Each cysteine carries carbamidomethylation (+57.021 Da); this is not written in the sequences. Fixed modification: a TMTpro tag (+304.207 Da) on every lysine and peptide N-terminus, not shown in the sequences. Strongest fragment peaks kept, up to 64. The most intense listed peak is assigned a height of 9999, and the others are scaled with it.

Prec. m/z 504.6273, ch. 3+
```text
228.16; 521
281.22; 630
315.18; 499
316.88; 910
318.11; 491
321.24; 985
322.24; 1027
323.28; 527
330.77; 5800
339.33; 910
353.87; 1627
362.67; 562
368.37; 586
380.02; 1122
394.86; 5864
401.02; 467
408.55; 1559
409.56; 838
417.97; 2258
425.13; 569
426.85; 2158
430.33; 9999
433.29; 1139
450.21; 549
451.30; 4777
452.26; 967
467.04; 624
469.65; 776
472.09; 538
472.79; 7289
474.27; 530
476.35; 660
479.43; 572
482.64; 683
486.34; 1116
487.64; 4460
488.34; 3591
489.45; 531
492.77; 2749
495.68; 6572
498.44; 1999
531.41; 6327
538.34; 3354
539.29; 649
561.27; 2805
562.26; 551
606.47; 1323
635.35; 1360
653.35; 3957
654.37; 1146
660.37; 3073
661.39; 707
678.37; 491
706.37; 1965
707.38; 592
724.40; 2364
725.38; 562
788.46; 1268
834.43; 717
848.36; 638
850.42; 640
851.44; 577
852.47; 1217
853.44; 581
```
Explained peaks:
ion	m/z
y(4)-H2O 2+	353.87
y(4) 2+	362.67
b(4) 2+	394.86
y(5) 2+	426.85
b(5) 2+	430.33
b(1)	433.29
y(1)	451.30
y(1) 13C	452.26
y(6) 2+	476.35
b(6) 2+	487.64
b(7) 2+	531.41
y(2)	538.34
y(2) 13C	539.29
b(2)	561.27
b(2) 13C	562.26
y(3)-H2O	635.35
y(3)	653.35
y(3) 13C	654.37
b(3)	660.37
b(3) 13C	661.39
y(4)-H2O	706.37
y(4)	724.40
y(4) 13C	725.38
b(4)	788.46
y(5)-H2O	834.43
y(5)	852.47
y(5) 13C	853.44
Plausible peptides:
1. QQVQADSK, probability 99%
Elemental formula: C52[13C]14H112N14[15N]4O21 | Calculated monoisotopic mass: 1510.8601 Da | Bond coverage: 7 of 7 | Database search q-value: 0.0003 | Residues whose order the peaks leave open: none

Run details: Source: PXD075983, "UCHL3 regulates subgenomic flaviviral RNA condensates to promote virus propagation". Organism(s): Homo sapiens. Biotin-labelled proteins captured on streptavidin magnetic beads, eluted by boiling, digested, TMT labelled, peptides fractionated; LC-MS/MS on Q Exactive Orbitrap. Sample details: strain: HEK293; material: streptavidin pulldown of cell lysate; extract: biotinylated proteins (BASU proximity labelling, streptavidin enrichment); mixed conditions: ZIKV sfRNA-BoxB or control RNA motif, Zika virus or mock infection. Digest: trypsin. Instrument: Q Exactive HF (fragmentation by CID). Fragment masses are of low resolution, good to about 0.5 m/z.